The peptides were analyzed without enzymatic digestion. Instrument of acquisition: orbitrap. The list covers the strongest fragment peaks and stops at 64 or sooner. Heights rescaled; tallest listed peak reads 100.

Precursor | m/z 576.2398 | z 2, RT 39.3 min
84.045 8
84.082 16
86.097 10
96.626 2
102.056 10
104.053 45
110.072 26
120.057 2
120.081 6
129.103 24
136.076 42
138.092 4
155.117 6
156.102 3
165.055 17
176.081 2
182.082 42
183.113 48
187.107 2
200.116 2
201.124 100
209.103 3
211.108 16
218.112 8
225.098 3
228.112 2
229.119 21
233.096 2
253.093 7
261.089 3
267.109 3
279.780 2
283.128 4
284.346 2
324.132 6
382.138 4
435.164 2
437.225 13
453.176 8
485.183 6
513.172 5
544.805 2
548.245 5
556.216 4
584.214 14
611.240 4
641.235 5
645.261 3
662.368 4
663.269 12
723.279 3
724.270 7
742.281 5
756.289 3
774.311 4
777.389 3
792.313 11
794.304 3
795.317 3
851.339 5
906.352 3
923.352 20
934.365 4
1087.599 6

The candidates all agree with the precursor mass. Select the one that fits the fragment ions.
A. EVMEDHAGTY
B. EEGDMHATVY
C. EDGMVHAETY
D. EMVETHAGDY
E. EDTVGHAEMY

A. Matches among the b and y ions: 7 for A, 1 for B, 2 for C, 4 for D and 1 for E.

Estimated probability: 99%
Assigned peaks: immonium E-H2O 84.045, a1 102.056, immonium M 104.053, immonium H 110.072, immonium Y 136.076, y1 182.082, a2 201.124, int(HA) 209.103, b2-H2O 211.108, int(DH-CO) 225.098, b2 229.119, int(ME-CO) 233.096, int(DH) 253.093, int(ME) 261.089, y2 283.128, int(DHA) 324.132, int(EDH) 382.138, y8-H2O++ 453.176, int(MEDH) 513.172, y5 548.245, y6-H2O 645.261, y6 663.269, b6-H2O 723.279, y7-H2O 774.311, y7 792.313, b7-H2O 794.304, b8-H2O 851.339, y8 923.352